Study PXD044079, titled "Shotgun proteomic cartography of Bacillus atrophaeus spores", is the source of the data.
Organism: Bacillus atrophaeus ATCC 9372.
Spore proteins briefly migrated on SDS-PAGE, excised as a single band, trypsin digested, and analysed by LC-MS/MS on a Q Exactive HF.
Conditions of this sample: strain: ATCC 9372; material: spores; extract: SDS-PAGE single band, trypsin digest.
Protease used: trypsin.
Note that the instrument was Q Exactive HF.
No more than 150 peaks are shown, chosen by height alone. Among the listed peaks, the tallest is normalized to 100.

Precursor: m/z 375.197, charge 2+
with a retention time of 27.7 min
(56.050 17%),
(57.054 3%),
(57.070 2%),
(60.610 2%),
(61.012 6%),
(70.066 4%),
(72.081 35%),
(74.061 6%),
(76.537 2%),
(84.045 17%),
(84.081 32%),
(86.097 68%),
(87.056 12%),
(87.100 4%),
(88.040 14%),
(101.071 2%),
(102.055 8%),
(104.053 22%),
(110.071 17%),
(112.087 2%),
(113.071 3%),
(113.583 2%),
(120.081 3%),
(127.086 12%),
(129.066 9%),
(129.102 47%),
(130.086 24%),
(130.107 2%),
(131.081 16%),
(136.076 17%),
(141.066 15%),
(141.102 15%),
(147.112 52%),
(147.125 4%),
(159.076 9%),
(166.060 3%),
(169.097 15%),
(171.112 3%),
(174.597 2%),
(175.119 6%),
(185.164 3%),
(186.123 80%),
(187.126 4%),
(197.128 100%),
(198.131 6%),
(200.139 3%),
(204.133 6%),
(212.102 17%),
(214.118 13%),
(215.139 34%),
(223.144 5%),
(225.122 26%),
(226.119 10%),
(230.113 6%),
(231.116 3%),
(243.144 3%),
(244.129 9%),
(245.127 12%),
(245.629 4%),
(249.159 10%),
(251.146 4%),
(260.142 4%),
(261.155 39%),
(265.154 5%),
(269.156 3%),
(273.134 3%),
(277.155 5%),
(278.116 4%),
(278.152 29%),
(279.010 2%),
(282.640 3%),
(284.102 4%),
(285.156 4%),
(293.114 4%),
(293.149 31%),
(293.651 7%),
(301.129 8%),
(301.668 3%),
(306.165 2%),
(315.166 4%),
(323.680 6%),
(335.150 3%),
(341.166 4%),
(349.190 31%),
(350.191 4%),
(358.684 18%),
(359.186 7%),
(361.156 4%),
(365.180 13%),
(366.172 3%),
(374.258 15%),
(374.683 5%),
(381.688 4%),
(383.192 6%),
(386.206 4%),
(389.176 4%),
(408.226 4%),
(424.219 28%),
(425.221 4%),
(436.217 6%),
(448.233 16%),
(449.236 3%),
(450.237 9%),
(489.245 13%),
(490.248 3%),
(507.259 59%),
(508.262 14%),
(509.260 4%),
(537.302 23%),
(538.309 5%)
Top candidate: ELGTAMK (confidence 99%)
Formula: C31H56N8O11S
Calculated monoisotopic mass: 748.3789 Da
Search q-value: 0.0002
Source protein: Pyridoxal 5'-phosphate synthase subunit PdxS (pdxS, A0ABN3ZF65)
Residues: 270-276
Protein's organism: Bacillus atrophaeus
Observed mass: 748.379 Da
Ion assignments:
| m/z | ion |
|---|---|
| 147.112 | y1 |
| 278.152 | y2 |
| 349.190 | y3 |
| 450.237 | y4 |
| 507.259 | y5 |
| 129.102 | y1-H2O |
| 130.086 | y1-NH3 |
| 260.142 | y2-H2O |
| 489.245 | y5-H2O |
| 245.127 | y5-H2O++ |
| 301.668 | y6-H2O++ |
| 225.122 | b2-H2O |
| 383.192 | b4-H2O |
| 102.055 | a1 |
| 215.139 | a2 |
| 212.102 | internal GTA-H2O |
| 230.113 | internal GTA |
| 361.156 | internal GTAM |
| 74.061 | T immonium |
| 84.045 | E-H2O immonium |
| 84.081 | K-NH3 immonium |
| 86.097 | L/I immonium |
| 104.053 | M immonium |
| 87.100 | L/I immonium iso1 |
| 130.107 | y1-H2O iso1 |
| 245.629 | y5-H2O++ iso1 |
| 350.191 | y3 iso1 |
| 490.248 | y5-H2O iso1 |
| 508.262 | y5 iso1 |